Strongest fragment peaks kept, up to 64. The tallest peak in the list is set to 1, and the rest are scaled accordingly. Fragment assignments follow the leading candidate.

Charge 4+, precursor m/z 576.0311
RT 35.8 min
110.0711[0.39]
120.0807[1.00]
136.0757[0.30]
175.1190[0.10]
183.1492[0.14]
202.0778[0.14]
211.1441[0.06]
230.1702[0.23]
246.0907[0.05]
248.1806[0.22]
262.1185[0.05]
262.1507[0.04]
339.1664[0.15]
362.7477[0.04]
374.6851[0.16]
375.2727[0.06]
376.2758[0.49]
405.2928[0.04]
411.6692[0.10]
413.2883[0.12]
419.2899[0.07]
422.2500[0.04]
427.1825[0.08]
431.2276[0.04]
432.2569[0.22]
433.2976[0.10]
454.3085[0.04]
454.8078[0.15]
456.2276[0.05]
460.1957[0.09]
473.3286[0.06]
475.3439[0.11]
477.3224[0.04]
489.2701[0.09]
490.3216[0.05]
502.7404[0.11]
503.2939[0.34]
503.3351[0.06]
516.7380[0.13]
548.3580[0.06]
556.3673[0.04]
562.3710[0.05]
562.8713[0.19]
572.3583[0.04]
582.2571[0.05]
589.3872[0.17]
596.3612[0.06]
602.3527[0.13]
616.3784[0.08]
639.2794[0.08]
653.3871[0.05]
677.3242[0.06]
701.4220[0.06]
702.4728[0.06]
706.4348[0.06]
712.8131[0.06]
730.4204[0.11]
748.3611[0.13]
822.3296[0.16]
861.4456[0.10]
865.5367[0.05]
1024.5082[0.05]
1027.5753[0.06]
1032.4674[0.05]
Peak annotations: [(110.0711, "imm. H"), (120.0807, "imm. F"), (175.1190, "y1"), (411.6692, "b7²⁺"), (432.2569, "y4"), (456.2276, "internal-PIMN"), (460.1957, "b8²⁺"), (503.2939, "y5"), (516.7380, "b9²⁺"), (582.2571, "b10²⁺"), (616.3784, "y6"), (639.2794, "b11²⁺"), (712.8131, "b12²⁺"), (730.4204, "y7"), (822.3296, "b7"), (1032.4674, "b9")]
Sequence: TGHHC[Carbamidomethyl]TQPIMNFFNIAGTVR
Posterior probability: 99%
Close rivals: none
Modified residues: carbamidomethylation on C5
Formula: C100H153N31O28S2
Calculated monoisotopic mass: 2300.0943 Da
Precursor mass error: +0.4 ppm
Backbone bonds with an ion: 11 of 19
Measured neutral mass: 2300.095 Da
Order not fixed by the main ion series: T1-Q7, G17-V19

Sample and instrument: The sample was prepared from Chryseobacterium sp. P567. Sample conditions: strain: WX1; material: cells; time: 24 h; medium: doxycycline degradation medium. Protein digestion was performed with trypsin. For these measurements the instrument was Orbitrap Exploris 480 and fragmentation was done by HCD.